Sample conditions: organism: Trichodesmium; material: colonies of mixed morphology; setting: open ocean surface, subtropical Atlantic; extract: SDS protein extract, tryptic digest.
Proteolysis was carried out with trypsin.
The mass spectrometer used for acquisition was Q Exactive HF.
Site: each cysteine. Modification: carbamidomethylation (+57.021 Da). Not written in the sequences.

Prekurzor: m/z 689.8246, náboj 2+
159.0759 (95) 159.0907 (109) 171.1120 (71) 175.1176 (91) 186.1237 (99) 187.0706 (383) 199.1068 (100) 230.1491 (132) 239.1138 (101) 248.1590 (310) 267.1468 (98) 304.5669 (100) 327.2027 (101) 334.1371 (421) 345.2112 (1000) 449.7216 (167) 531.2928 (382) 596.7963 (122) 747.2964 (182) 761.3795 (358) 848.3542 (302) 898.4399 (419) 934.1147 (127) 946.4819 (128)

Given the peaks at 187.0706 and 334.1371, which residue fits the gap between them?
Subtraction gives 147.0665, which matches the residue mass of phenylalanine (F) (147.0684).

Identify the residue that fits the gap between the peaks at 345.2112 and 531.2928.
With a residue mass of 186.0793, tryptophan (W) matches the gap of 186.0816.

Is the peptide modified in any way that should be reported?
Yes, this peptide carries deamidation on Q2.

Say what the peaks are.
y2 +TK (248.1590); y3 +P (345.2112); y4 +W (531.2928); y6 +TE (761.3795); y7 +H (898.4399); y7(2+) (449.7216); y9(2+) +FF (596.7963); b2 +GQ(deam) (187.0706); b3 +F (334.1371); b7 (848.3542); y2-H2O (230.1491); y3-H2O (327.2027); a2 (159.0759); internal PT-CO (171.1120); internal PT (199.1068); internal HT (239.1138); immonium W (159.0907)

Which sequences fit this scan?
  GQ(deam)FFHTEWPTK | almost certain